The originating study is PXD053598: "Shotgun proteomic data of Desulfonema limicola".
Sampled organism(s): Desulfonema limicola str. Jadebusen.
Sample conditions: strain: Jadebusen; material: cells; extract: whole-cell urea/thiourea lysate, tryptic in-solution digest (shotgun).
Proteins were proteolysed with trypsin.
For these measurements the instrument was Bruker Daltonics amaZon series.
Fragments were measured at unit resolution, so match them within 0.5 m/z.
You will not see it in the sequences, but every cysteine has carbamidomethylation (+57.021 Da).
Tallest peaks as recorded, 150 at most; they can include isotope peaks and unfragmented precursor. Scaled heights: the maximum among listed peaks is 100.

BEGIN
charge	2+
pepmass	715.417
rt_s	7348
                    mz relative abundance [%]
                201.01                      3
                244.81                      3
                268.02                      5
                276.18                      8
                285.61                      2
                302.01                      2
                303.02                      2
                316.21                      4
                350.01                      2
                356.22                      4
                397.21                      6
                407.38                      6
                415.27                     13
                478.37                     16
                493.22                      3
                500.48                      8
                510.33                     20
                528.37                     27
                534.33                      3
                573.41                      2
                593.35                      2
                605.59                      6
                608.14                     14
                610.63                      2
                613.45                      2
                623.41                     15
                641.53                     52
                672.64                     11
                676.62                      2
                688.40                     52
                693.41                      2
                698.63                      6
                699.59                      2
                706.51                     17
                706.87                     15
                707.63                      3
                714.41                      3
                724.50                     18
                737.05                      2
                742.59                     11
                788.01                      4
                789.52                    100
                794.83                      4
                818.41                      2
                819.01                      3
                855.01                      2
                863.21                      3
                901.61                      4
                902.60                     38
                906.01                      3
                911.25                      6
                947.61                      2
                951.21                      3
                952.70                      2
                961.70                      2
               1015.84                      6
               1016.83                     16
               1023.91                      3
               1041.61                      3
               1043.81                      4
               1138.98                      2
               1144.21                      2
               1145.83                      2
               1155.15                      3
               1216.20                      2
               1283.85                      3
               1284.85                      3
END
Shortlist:
1) ITAELITPIAMEK	99%
Mods: none
Molecular formula: C64H112N14O20S
Theoretical neutral mass: 1428.7898 Da
Intensity explained: 69%
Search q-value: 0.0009
Precursor neutral mass: 1428.819 Da
Residues the ladder does not order: I1-E4, P8-I9
Ion assignments: y2 (276.18) | b4-H2O (397.21) | y3 (407.38) | b4 (415.27) | y4 (478.37) | a5 (500.48) | b5-H2O (510.33) | b5 (528.37) | y5-H2O (573.41) | a6 (613.45) | b6-H2O (623.41) | b6 (641.53) | y6 (688.40) | p-H2O 2+ (706.51) | b7-H2O (724.50) | b7 (742.59) | y7 (789.52) | y8 (902.60) | b9 (952.70) | b12 (1283.85)